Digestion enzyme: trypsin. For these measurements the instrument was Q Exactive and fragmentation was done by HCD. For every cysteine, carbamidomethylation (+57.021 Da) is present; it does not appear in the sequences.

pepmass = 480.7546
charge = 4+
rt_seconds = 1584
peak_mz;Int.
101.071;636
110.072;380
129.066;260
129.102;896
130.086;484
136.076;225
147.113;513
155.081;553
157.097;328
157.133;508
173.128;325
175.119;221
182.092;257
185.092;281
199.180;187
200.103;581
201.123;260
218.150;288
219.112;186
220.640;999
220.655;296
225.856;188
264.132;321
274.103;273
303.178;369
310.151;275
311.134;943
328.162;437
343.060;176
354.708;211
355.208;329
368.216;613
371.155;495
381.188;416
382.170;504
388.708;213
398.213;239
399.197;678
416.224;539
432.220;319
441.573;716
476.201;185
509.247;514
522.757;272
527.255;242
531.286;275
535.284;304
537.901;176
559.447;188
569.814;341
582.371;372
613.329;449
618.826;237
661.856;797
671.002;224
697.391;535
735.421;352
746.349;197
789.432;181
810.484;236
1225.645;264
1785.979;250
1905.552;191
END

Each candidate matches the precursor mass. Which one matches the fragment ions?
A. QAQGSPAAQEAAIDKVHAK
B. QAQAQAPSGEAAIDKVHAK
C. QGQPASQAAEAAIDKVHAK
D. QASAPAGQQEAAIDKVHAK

B, i.e. QAQAQAPSGEAAIDKVHAK.

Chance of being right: 99%
Annotated peaks: 101.07 = a1, 110.07 = imm(H), 129.10 = y1-18, 130.09 = y1-17, 147.11 = y1, 157.10 = int(PS-28), 182.09 = b2-18, 185.09 = int(PS), 200.10 = b2, 201.12 = y2-17, 218.15 = y2, 274.10 = int(SGE), 310.15 = b3-18, 311.13 = b3-17, 328.16 = b3, 355.21 = y3, 371.16 = int(PSGE), 381.19 = b4-18, 382.17 = b4-17, 399.20 = b4, 441.57 = y13^3, 509.25 = b5-18, 527.26 = b5, 569.81 = y11^2, 582.37 = y5, 613.33 = y12^2, 661.86 = y13^2, 697.39 = y6, 810.48 = y7, 1225.65 = y12